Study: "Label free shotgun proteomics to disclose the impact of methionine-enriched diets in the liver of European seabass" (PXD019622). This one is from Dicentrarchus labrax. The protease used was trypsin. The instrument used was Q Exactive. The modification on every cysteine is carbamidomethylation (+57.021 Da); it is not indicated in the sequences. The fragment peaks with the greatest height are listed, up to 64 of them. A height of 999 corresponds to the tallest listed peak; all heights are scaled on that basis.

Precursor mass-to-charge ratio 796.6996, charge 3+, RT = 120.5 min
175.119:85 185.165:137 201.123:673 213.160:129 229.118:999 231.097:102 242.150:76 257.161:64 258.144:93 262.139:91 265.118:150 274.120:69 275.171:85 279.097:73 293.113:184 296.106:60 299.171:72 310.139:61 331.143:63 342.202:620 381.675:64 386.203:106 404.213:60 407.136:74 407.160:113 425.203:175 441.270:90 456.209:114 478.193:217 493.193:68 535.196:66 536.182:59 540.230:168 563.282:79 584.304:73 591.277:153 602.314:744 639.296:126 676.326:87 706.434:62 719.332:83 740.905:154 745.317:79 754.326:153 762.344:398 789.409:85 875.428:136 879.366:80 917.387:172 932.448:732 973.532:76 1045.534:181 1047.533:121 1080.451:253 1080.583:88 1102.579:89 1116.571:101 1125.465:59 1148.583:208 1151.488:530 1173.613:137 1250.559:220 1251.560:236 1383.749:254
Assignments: 275.171 y2 +QK; 404.213 y3 +E; 602.314 y5 +PT; 762.344 y6 +C; 381.675 y6^2+; 875.428 y7 +L; 932.448 y8 +G; 1045.534 y9 +I; 1116.571 y10 +A; 293.113 b2 +YE; 407.160 b3 +N; 478.193 b4 +A; 591.277 b5 +I; 719.332 b6 +Q; 879.366 b7 +C; 257.161 y2-H2O; 258.144 y2-NH3; 386.203 y3-H2O; 584.304 y5-H2O; 745.317 y6-NH3; 1125.465 b9-H2O; 265.118 a2; 563.282 a5; 242.150 internal-AIG; 299.171 internal-NAI; 331.143 internal-GLC; 456.209 internal-PTEQ
Proposed peptides: {"YENAIQCYTEAIGLCPTEQK": "99%"}
Modified residues: only the fixed ones
Precursor mass error: -0.2 ppm
Bond coverage: 14 of 19
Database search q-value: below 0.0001
Precursor neutral mass: 2387.077 Da
Stretches of unproven order: Y1-E2, Y8-E10, P16-T17, Q19-K20